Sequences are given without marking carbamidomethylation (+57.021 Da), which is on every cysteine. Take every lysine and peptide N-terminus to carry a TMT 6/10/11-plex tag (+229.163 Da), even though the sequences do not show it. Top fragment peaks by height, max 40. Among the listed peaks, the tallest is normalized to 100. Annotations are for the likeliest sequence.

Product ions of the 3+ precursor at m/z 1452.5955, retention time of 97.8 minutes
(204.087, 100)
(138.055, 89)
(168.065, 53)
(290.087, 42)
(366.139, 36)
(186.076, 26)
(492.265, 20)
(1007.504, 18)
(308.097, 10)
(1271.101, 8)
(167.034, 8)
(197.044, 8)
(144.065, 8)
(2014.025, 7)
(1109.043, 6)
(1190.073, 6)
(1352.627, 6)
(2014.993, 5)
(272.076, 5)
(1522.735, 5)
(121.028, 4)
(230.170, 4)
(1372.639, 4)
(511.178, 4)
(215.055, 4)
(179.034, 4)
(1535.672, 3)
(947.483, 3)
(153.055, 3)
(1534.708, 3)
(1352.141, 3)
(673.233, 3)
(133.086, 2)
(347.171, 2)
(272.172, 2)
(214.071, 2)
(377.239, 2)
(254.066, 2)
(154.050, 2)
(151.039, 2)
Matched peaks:
  272.17 y2 +PR
  377.24 b1 +F
  492.27 b2 +D
  1522.74 b12-NH3
  138.06 HexNAc fragment
  144.07 HexNAc fragment
  168.07 HexNAc-2H2O
  186.08 HexNAc-H2O
  204.09 HexNAc
  290.09 NeuGc-H2O
  308.10 NeuGc
  366.14 HexHexNAc
  1007.50 Y1++
  1109.04 Y2++
  1190.07 Y3++
  1271.10 Y4++
  1352.14 Y5++
  2014.03 Y1
  230.17 tag ion
Ranked matches:
  FDPVTGEVN(+2543.85)STYPR as its M+1 isotope - highly likely
Calculated mass: 4353.7626 Da
Organism: Bos taurus
Stretches of unproven order: P3-Y12, P13-R14

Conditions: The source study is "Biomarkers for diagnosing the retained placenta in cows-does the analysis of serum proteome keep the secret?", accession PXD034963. Organism of origin: Bos taurus. The digestion used trypsin. Measured on Q Exactive.